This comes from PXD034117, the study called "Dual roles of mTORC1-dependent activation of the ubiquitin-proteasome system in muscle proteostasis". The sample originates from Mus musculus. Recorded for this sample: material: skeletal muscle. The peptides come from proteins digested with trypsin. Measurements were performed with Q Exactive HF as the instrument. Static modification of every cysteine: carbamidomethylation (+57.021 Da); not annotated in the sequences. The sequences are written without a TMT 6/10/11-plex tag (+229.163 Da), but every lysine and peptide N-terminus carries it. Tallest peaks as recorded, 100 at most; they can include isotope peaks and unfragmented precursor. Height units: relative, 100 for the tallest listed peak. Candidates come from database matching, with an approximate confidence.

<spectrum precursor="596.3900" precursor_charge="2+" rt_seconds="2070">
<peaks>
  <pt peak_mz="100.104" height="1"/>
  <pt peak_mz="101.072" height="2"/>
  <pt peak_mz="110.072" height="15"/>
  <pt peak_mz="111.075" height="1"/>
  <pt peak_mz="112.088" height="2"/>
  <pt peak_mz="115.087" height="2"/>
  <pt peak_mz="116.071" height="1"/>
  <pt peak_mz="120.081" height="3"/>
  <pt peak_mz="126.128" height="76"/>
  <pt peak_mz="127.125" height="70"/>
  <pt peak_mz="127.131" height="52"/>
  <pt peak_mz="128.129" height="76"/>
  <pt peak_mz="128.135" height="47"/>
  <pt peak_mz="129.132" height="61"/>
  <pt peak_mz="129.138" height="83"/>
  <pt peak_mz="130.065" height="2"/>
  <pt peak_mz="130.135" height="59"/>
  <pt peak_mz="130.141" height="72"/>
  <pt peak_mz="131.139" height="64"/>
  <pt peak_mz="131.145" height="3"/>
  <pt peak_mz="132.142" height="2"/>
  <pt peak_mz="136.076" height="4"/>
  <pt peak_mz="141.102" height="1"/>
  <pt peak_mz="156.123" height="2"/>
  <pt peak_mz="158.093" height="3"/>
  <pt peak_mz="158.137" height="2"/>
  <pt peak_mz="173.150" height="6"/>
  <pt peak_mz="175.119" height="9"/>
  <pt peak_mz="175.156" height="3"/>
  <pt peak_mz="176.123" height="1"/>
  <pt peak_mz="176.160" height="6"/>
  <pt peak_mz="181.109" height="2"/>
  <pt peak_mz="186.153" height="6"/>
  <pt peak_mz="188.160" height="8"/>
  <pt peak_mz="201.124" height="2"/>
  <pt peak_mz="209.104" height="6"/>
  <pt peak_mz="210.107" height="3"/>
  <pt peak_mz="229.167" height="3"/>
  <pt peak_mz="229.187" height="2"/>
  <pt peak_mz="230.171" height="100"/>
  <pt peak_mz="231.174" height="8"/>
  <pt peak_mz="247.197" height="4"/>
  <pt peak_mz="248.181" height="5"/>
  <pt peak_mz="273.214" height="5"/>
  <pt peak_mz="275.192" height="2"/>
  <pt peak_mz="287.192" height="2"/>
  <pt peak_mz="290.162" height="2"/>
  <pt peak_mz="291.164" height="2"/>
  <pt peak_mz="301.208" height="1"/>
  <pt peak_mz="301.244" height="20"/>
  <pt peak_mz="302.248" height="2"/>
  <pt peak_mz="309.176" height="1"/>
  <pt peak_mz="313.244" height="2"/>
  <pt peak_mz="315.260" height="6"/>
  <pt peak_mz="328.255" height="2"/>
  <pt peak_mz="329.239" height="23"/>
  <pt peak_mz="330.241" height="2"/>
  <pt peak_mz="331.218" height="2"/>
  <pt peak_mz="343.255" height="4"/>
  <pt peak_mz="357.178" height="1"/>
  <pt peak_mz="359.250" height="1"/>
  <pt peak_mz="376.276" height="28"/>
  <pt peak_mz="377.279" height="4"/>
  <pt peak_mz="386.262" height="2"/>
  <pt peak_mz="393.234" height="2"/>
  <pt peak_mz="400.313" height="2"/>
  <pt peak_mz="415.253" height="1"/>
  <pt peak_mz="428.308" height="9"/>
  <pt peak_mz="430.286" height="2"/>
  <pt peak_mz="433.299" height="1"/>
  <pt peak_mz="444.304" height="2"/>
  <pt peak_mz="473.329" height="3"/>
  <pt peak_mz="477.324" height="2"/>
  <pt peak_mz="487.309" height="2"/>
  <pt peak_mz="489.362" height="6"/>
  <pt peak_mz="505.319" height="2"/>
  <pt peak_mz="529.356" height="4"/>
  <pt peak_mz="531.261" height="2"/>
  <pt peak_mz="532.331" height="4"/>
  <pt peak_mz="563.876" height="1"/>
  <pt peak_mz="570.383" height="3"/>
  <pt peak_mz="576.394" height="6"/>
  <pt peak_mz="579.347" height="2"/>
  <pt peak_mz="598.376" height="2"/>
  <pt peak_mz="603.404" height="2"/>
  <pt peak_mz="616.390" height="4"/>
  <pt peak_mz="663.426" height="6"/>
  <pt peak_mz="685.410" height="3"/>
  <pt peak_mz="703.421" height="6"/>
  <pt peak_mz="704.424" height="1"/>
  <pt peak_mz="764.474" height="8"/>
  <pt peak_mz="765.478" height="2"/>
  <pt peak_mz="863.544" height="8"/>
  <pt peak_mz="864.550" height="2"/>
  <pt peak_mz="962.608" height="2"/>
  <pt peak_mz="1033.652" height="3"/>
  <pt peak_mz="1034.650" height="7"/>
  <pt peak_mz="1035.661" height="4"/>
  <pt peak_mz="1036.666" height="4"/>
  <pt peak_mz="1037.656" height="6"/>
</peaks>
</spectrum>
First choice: VVTSSIK - near certain
Mods: only the fixed ones; Formula: C48[13C]8H100N10[15N]2O15; Calculated monoisotopic mass: 1190.7640 Da; Mass error: +1.2 ppm; Matched intensity: 83%; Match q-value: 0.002; Observed mass: 1190.765 Da
Identified fragments: 376.276 is y1 +K; 489.362 is y2 +I; 576.394 is y3 +S; 663.426 is y4 +S; 764.474 is y5 +T; 863.544 is y6 +V; 329.239 is b1 +V; 428.308 is b2 +V; 529.356 is b3 +T; 616.390 is b4 +S; 703.421 is b5 +S; 359.250 is y1-NH3; 598.376 is b4-H2O; 685.410 is b5-H2O; 301.244 is a1; 400.313 is a2; 230.171 is whole tag; 126.128 is reporter; 127.125 is reporter; 127.131 is reporter; 128.129 is reporter; 128.135 is reporter; 129.132 is reporter; 129.138 is reporter; 130.135 is reporter; 130.141 is reporter; 131.139 is reporter; 131.145 is reporter; 132.142 is reporter isotope; 231.174 is whole tag isotope; 302.248 is a1 isotope; 330.241 is b1 isotope; 377.279 is y1 isotope; 704.424 is b5 isotope; 765.478 is y5 isotope; 864.550 is y6 isotope